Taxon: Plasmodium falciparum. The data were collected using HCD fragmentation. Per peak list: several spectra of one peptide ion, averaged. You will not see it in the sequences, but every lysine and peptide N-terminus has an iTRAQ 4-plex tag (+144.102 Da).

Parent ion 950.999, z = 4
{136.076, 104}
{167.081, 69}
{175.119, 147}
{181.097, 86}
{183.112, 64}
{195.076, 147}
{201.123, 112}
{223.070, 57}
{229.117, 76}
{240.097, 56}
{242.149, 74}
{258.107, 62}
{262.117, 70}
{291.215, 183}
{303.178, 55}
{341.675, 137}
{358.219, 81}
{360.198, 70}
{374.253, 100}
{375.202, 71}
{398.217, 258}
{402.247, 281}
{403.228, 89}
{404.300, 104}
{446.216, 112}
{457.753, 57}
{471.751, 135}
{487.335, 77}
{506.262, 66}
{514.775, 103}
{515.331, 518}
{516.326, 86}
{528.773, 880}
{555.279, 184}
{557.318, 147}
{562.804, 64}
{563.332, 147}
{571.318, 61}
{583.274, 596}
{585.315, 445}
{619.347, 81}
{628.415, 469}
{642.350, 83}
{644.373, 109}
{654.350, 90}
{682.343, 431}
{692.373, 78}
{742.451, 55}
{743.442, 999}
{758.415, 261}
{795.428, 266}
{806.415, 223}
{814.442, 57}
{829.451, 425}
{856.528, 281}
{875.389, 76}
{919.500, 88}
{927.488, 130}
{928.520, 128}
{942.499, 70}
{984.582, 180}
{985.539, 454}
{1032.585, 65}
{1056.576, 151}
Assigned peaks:
175.119  y1
303.178  y2
563.332  y4
692.373  y5
806.415  y6
919.500  y7
1032.585  y8
446.216  b2
583.274  b3
682.343  b4
341.675  b4++
795.428  b5
398.217  b5++
942.499  b6
471.751  b6++
528.773  b7++
585.315  b8++
555.279  a3
654.350  a4
375.202  internal LFN
814.442  internal PTDVEK
Proposed sequence: WDHVLFNLIEPTDVEKENSVDLINEFIQR
Probability correct: 99%
Alternatives: none close
PTMs: only the fixed ones; Chemical formula: C167[13C]6H266N42[15N]2O52; Calculated monoisotopic mass: 3799.9665 Da; Intensity explained: 39%